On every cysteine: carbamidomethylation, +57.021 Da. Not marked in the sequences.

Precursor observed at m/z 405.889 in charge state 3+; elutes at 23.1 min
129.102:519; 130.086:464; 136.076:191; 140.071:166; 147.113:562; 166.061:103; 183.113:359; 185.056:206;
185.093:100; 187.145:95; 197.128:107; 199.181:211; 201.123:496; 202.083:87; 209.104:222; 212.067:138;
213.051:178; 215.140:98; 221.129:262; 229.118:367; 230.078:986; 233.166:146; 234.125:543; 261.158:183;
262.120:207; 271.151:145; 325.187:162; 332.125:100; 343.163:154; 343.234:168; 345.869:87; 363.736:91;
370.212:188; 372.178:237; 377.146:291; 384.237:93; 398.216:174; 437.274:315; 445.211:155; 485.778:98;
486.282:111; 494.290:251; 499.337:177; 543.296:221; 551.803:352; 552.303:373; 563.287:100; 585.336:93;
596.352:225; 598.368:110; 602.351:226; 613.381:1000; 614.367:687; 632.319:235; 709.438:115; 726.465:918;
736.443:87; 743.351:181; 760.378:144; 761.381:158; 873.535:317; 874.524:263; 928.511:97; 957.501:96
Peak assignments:
147.11: y1 +K
261.16: y2 +N
398.22: y3 +H
632.32: y5 +SF
760.38: y6 +Q
129.10: y1-18
130.09: y1-17
743.35: y6-17
372.18: y6-17(2+)
325.19: b3-18
Possible peptides: {"QTLLQSFHNK": 0.90}
Mods: none
Probable co-eluting peptide: LDNFINRPVK (3+, m/z 405.90): b2 229.12, b3 343.16, y3 343.23, y4 499.34, y5 613.38, y6 726.47, y7 873.54

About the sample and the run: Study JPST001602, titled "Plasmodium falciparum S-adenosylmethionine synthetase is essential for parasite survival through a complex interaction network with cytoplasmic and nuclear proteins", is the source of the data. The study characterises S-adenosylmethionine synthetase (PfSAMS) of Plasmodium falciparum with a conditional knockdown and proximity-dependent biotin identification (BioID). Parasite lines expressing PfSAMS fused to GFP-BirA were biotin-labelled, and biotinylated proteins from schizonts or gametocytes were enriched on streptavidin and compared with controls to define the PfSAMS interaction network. Experimental condition: organism: Plasmodium falciparum; strain: NF54; extract: streptavidin pull-down of biotinylated proteins; method: nanoLC-MS/MS Orbitrap Exploris 480 DDA positive mode. The peptides result from digestion with trypsin. Fragmentation method: HCD.